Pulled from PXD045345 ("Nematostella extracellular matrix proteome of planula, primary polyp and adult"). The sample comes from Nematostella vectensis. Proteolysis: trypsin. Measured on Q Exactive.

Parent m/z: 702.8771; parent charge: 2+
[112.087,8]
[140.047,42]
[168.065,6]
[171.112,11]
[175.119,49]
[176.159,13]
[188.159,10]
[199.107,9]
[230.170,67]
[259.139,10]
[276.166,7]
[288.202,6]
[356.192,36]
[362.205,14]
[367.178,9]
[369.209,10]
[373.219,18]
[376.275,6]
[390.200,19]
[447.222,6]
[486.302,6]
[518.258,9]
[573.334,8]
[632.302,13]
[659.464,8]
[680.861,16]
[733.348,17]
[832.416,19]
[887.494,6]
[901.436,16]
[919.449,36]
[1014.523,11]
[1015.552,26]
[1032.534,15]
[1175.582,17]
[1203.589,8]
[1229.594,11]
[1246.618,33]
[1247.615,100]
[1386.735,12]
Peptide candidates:
1. [TMT6plex]-C[Carbamidomethyl]GANTVSLPTR [near certain, 99%]
Molecular formula: C55[13C]4H102N17[15N]O19S
Theoretical neutral mass: 1403.7394 Da
Precursor error: +0.2 ppm
Matched intensity: 59%
Cleavages seen: 10 of 10
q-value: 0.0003
Source protein: MRH domain-containing protein (NEMVEDRAFT_v1g244980, A7SFU0)
Protein positions: 651-661
Neutral mass: 1403.740 Da
Interpreted peaks: y1 = 175.119 | y2 = 276.166 | y3 = 373.219 | y4 = 486.302 | y5 = 573.334 | y8 = 887.494 | y10 = 1015.552 | b1 = 390.200 | b2 = 447.222 | b3 = 518.258 | b4 = 632.302 | b5 = 733.348 | b6 = 832.416 | b7 = 919.449 | b8 = 1032.534 | y2-NH3 = 259.139 | y3-NH3 = 356.192 | b7-H2O = 901.436 | b8-H2O = 1014.523 | a1 = 362.205 | internal PT-CO = 171.112 | internal PT = 199.107 | imm. R-NH3 = 112.087 | cleaved tag = 230.170